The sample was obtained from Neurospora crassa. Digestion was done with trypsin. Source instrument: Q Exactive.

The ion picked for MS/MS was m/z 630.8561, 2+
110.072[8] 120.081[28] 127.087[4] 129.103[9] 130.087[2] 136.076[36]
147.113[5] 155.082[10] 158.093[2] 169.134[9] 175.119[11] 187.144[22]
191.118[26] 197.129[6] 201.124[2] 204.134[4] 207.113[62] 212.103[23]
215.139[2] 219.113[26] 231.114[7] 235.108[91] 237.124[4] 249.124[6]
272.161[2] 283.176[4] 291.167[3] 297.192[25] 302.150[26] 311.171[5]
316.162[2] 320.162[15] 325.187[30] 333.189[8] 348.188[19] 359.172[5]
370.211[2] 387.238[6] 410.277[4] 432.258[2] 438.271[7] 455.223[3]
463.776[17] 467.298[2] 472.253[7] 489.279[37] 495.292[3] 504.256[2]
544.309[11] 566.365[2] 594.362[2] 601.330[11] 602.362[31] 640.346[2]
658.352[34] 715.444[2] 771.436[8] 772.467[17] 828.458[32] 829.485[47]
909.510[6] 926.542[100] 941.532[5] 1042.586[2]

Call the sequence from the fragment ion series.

Taking the precursor at m/z 630.8561 with its charge of 2+, we get a neutral mass of 1259.698 Da.

With water plus a proton (19.018) as the starting point, the y ladder from the C-terminus reads:
y1 147.113: +128.095 = K
y2 204.134: +57.021 = G
y3 291.167: +87.033 = S
y4 348.188: +57.021 = G
y6 544.309: +196.121 = a gap consistent with P + V
y7 601.330: +57.021 = G
y8 658.352: +57.022 = G
y9 771.436: +113.084 = L/I
y10 828.458: +57.022 = G
y12 1042.586: +214.128 = a gap consistent with L/I + T
Final y -> MH+: 218.12 = a gap consistent with A + F

b ladder as read from the N-terminus, with a proton (1.007) as the base:
b2 219.113: +218.106 = a gap consistent with A + F
b3 320.162: +101.049 = T

Joining the ladders at b 320.162 and y 828.458: 113.09 = L/I

Sequence with mass gaps: [gap 218.106]TLGLGG[gap 196.121]GSGK. Leu and Ile weigh the same, so both are written L.

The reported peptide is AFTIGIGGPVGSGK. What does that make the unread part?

218.106: AF, 218.106 by calculation
196.121: PV, 196.121 by calculation
Its calculated mass is 1259.687 Da, and the precursor gives 1259.698.

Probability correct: 90%
Annotated peaks:
imm(F)	120.081
y1-H2O	129.103
y1-NH3	130.087
y1	147.113
a2	191.118
y2	204.134
GGP internal	212.103
b2	219.113
TIG internal	272.161
y3	291.167
b3-H2O	302.150
GGPV internal	311.171
b3	320.162
IGGP internal	325.187
y4	348.188
b5-H2O	472.253
y6	544.309
y7	601.330
y8-H2O	640.346
y8	658.352
y9	771.436
y10	828.458
y12	1042.586